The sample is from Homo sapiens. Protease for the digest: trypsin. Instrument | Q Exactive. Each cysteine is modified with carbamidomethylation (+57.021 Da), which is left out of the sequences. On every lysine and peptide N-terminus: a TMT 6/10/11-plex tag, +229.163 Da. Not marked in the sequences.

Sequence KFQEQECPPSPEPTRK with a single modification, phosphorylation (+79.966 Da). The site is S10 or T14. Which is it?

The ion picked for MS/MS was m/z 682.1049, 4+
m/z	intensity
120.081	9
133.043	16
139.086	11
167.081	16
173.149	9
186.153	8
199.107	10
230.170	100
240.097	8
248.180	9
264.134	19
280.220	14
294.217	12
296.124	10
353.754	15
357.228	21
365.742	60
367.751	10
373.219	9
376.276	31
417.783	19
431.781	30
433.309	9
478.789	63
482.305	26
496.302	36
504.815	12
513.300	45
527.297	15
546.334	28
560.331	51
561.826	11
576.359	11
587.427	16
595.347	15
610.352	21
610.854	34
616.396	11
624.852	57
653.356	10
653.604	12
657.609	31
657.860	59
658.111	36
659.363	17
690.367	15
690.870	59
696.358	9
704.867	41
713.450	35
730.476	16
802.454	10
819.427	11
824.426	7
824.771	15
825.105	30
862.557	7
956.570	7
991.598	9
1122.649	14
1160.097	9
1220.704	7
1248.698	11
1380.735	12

Modification site S10, peptide KFQEQECPPS(+79.97)PEPTRK. Ion(s) y4++ at 365.742, y6++ at 478.789 and y4 at 730.476: match for S10, no match for T14.

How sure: very strong
Assignments: 376.276: y1, 730.476: y4, 365.742: y4++, 956.570: y6, 478.789: y6++, 587.427: b1, 294.217: b1++, 367.751: b2++, 862.557: b3, 431.781: b3++, 991.598: b4, 496.302: b4++, 560.331: b5++, 1248.698: b6, 624.852: b6++, 704.867: b7++, 616.396: y3-NH3, 713.450: y4-NH3, 357.228: y4-NH3++, 513.300: y7-H3PO4++, 1122.649: y8-H3PO4, 561.826: y8-H3PO4++, 610.352: y9-H3PO4++, 690.367: y10-H3PO4++, 696.358: b7-NH3++, 1220.704: a6, 657.609: precursor-H3PO4++++, 199.107: int. PT, 120.081: imm F, 133.043: imm C(cam), 230.170: intact tag, 657.860: precursor-H3PO4++++ isotope, 658.111: precursor-H3PO4++++ 2nd isotope